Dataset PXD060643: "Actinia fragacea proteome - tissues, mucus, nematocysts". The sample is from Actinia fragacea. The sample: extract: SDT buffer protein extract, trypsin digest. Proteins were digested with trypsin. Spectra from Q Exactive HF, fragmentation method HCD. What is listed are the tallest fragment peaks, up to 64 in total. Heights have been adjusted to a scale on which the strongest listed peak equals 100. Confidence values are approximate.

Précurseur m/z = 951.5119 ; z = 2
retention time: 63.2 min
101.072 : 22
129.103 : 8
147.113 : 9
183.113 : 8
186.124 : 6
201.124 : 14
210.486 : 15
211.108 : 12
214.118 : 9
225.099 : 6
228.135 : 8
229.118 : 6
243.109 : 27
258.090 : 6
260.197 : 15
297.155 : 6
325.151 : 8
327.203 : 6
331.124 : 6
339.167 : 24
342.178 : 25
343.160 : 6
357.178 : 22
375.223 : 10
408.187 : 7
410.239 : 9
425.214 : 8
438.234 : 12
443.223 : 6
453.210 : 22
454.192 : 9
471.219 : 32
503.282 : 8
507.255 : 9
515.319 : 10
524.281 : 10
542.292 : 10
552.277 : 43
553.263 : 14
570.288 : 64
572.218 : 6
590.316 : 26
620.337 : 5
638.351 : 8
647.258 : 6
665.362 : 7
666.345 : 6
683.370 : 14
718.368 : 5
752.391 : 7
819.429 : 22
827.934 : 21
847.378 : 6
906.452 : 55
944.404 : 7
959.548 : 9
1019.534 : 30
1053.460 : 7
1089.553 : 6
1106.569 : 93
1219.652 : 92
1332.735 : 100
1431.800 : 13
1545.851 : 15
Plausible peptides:
1) EVQNVILSLSTQSQDLK, 0.99
Molecular formula: C81H140N22O30 | Theoretical neutral mass: 1901.0106 Da | Error: -0.7 ppm | Backbone bonds with an ion: 14 of 16 | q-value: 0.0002 | Source protein: Uncharacterized protein LOC116289999 (LOC116289999, A0A6P8HJQ9) | Protein positions: 70-86 | Precursor neutral mass: 1901.009 Da
Interpreted peaks: y12+ = 1332.735, y10+ = 1106.569, y11+ = 1219.652, b5+ = 570.288, y8+ = 906.452, b5-H2O+ = 552.277, b4+ = 471.219, y9+ = 1019.534, int QN = 243.109, y5+ = 590.316, int VQN = 342.178, b3-H2O+ = 339.167, imm. Q = 101.072, b3+ = 357.178, b4-H2O+ = 453.210, y2+ = 260.197, y14+ = 1545.851, a2+ = 201.124, b6+ = 683.370, b5-NH3+ = 553.263, y13+ = 1431.800, b2-H2O+ = 211.108, y3+ = 375.223, a5+ = 542.292, b4-NH3+ = 454.192, y1+ = 147.113, int NV = 214.118, y4+ = 503.282, y1-H2O+ = 129.103, int VQ = 228.135, b6-H2O+ = 665.362, a4+ = 443.223, int SQD = 331.124, int NVI = 327.203, b2+ = 229.118, int NV-CO = 186.124, b6-NH3+ = 666.345, y6+ = 718.368